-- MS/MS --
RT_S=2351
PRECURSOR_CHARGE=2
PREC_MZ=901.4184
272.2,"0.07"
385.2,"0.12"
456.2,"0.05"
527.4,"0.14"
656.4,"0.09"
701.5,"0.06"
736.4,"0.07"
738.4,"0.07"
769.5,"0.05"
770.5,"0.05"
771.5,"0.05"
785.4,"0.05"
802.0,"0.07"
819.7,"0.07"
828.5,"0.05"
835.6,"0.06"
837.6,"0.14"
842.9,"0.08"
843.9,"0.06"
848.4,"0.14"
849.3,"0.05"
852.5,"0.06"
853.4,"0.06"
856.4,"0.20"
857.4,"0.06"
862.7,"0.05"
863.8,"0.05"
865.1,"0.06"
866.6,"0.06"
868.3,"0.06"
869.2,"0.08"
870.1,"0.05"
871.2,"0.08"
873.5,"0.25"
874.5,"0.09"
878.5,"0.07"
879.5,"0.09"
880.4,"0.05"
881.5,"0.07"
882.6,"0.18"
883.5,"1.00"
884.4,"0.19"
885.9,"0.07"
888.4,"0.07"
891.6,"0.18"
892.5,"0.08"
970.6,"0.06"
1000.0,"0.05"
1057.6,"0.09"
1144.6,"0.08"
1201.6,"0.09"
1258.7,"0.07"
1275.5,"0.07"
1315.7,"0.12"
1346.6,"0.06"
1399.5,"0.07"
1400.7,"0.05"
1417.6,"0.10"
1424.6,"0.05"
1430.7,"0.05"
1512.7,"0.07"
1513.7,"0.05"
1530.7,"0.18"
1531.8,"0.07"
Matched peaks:
272.2 → y2
385.2 → y3
456.2 → y4
527.4 → y5
656.4 → y6
769.5 → y7
802.0 → y17 2+
837.6 → y18 2+
856.4 → y8
857.4 → y8 isotope
970.6 → y9
1057.6 → y10
1144.6 → y11
1201.6 → y12
1258.7 → y13
1275.5 → b15
1315.7 → y14
1346.6 → b16
1399.5 → b17-H2O
1417.6 → b17
1430.7 → y15
1512.7 → b18-H2O
1530.7 → b18
1531.8 → b18 isotope
Shortlist:
1. GAAGDDGGGSSNSLEAALPR, high, 99%
PTMs: none
Precursor error: -0.9 ppm
Matched intensity: 35%
Residues the ladder does not order: G1-A2, G4-D5, P19-R20

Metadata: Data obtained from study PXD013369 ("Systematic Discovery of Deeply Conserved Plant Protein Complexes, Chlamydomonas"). The biological source of the sample is Chlamydomonas reinhardtii. Recorded for this sample: run type: fraction series; material: whole cells; fraction: 50. Proteins were proteolysed with trypsin. For these spectra the fragmentation method was CID. The fragment scans are low resolution (about ±0.5 m/z).